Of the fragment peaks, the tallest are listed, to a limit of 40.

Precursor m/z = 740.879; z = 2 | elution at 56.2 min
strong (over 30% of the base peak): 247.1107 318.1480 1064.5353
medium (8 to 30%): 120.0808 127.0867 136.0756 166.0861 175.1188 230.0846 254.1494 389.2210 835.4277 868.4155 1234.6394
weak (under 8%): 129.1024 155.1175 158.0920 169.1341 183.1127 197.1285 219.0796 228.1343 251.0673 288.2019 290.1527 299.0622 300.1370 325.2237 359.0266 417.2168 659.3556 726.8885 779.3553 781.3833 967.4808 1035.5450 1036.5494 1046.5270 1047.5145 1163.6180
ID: VM[+15.9949]AVPVSPSSFTSR [0.99]
Formula: C64H105N17O21S; Theoretical neutral mass: 1479.7392 Da; Explained intensity: 77%; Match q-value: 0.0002; From protein: MYG1 protein (PTSG_02147, F2U1C4); Order not fixed by the main ion series: V1-M2, P8-S13
Annotated peaks: 175.1188 is y1, 781.3833 is y7, 868.4155 is y8, 967.4808 is y9, 1064.5353 is y10, 1234.6394 is y12, 247.1107 is b2, 318.1480 is b3, 417.2168 is b4, 158.0920 is y1-NH3, 1046.5270 is y10-H2O, 1047.5145 is y10-NH3, 183.1127 is b2-CH4SO, 254.1494 is b3-CH4SO, 300.1370 is b3-H2O, 290.1527 is a3, 389.2210 is a4, 169.1341 is int VP-CO, 197.1285 is int VP, 219.0796 is int M[+15.9949]A, 120.0808 is imm(F)

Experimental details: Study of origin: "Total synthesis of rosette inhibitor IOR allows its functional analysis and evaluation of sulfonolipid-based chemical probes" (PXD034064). Protease for the digest: trypsin.